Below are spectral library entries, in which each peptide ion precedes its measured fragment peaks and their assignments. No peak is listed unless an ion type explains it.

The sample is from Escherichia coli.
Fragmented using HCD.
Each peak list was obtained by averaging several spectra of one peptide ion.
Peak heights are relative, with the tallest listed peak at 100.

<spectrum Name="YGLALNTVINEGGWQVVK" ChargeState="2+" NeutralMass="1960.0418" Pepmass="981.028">
<productMz>136.076 147.113 159.092 173.129 201.124 221.092 229.155 242.150 246.182 334.177 345.250 355.236 377.219 405.214 615.316 773.434 902.476 1016.517 1129.602 1228.672 1329.718 1443.760 1556.850</productMz>
<height>24.6 23.3 11.7 18.2 15.8 28.2 31.6 34.6 17.3 62.4 13.2 13.1 20.6 49.6 14.1 39.7 20.9 69.3 100.0 44.8 40.5 61.5 24.1</height>
<annotation>"Imm-Y" "y1" "Imm-W" "internal-TV-CO" "internal-TV" "b2" "y2-NH3" "internal-GLA" "y2" "b3" "y3" "internal-GLAL" "a4" "b4" "b6-NH3" "y7" "y8" "y9" "y10" "y11" "y12" "y13" "y14"</annotation>
</spectrum>
P(correct): 99%

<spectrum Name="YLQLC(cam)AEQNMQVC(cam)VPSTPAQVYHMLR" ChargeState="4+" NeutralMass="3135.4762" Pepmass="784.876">
<productMz>249.160 277.154 288.203 297.155 405.213 467.237 518.298 556.301 557.794 608.318 700.361 719.363 749.362 818.435 878.414 946.488 1114.580 1120.511 1121.512 1399.715</productMz>
<height>36.9 23.2 15.1 21.3 49.4 19.9 19.9 24.5 46.6 27.8 100.0 35.0 21.2 23.6 21.4 25.2 100.0 23.4 25.5 83.2</height>
<annotation>"a2" "b2" "y2" "internal-PAQ" "b3" "y12+++" "b4" "y4" "y9++" "y10++" "y12++" "y5" "b6" "y6" "b7" "y7" "y9" "b9" "b9 13C" "y12"</annotation>
</spectrum>
P(correct): 99%

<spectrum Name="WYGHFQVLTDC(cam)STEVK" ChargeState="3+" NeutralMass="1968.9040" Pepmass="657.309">
<productMz>136.076 147.113 159.092 195.088 246.181 276.134 322.155 342.155 357.213 358.151 470.214 476.273 505.217 544.231 563.303 691.297 723.333 802.329 819.356 838.359 890.418 901.401 918.425 921.396 939.408 1052.493 1151.560</productMz>
<height>16.8 32.0 93.9 23.0 27.8 26.1 19.5 9.3 10.6 14.9 10.9 10.7 7.7 10.1 24.3 17.8 37.6 40.3 34.7 48.6 12.2 21.0 36.1 8.3 100.0 32.1 8.6</height>
<annotation>"Imm-Y" "y1" "Imm-W" "internal-GH" "y2" "internal-FQ" "a2" "internal-GHF" "y3-H2O" "internal-YGH" "internal-GHFQ" "y4" "internal-YGHF" "b4" "y5" "b5" "y6" "b6-NH3" "b6" "y7" "a7" "b7-NH3" "b7" "y8-H2O" "y8" "y9" "y10"</annotation>
</spectrum>
P(correct): 99%

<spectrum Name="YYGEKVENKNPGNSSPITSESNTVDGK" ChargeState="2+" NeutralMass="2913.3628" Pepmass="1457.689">
<productMz>129.102 136.075 147.113 183.149 204.134 211.144 216.097 240.134 258.144 285.118 299.138 301.150 303.129 312.191 319.160 327.133 350.133 384.154 414.234 418.228 485.201 513.197 519.277 616.296 633.318 641.291 712.365 720.350 722.349 740.359 831.382 849.388 869.401 936.425 983.443 1037.472 1111.538 1207.569 1225.581 1247.607 1672.768 1689.786</productMz>
<height>100.0 52.1 7.6 12.7 56.0 5.8 5.0 17.3 4.5 8.1 60.8 8.8 5.9 10.8 53.8 33.3 15.4 26.9 5.3 22.0 16.7 32.7 30.0 5.0 21.7 25.7 15.5 46.0 45.2 57.2 7.4 16.0 38.9 34.7 18.1 32.7 22.2 34.0 21.5 31.5 5.3 30.2</height>
<annotation>"y1-H2O" "Imm-Y" "y1" "internal-PI-CO" "y2" "internal-PI" "internal-NT" "internal-EK-H2O" "internal-EK" "internal-SNT-H2O" "a2" "y3-H2O" "internal-SNT" "internal-PIT" "y3" "b2" "internal-YGE" "b3" "internal-GEKV" "y4" "a4" "b4" "y5" "y6-NH3" "y6" "b5" "a6" "y7" "b6-H2O" "b6" "y8-H2O" "y8" "b7" "y9" "b8" "y10" "b9" "b10-H2O" "b10" "y12" "y17-NH3" "y17"</annotation>
</spectrum>
P(correct): 99%